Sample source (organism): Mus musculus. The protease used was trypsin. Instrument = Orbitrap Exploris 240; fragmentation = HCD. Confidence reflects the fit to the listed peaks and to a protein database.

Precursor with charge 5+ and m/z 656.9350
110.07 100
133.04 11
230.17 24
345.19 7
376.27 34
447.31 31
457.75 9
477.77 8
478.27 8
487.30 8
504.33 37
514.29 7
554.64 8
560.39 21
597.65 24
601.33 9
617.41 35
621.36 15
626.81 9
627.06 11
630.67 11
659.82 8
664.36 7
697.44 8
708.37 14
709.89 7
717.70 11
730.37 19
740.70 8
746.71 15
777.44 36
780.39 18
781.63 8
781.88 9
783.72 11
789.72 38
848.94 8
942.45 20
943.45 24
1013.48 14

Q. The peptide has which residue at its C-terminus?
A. K, that is, lysine.

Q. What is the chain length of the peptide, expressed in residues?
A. Its length is 21 residues.

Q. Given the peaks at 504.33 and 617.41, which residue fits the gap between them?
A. That is a gap of 113.08, so it matches leucine or isoleucine (L/I) (residue mass 113.08).

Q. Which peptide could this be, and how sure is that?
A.
1) [+229.1629]-DFTTREVK[+229.1629]PEEVTC[+57.0215]SEHC[+57.0215]LQK[+229.1629]: 0.99

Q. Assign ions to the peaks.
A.
- Imm-H, 110.07
- Imm-C(cam), 133.04
- tag ion, 230.17
- b1, 345.19
- y1, 376.27
- y5++, 457.75
- y2-NH3, 487.30
- y2, 504.33
- b10+++, 554.64
- b11+++, 597.65
- y3, 617.41
- b12+++, 630.67
- b13+++, 664.36
- b8-NH3++, 709.89
- b14+++, 717.70
- b15+++, 746.71
- y4, 777.44
- b16+++, 789.72

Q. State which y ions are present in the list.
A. y1, y2, y3, y4 and y5.

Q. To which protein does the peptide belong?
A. Mitochondrial import inner membrane translocase subunit Tim9 (Timm9, Q9WV98), residues 35 to 55.

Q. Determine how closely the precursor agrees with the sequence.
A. The calculated m/z is 656.9440, so the error is -13.7 ppm.

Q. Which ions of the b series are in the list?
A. b1, b10, b11, b12, b13, b14, b15 and b16.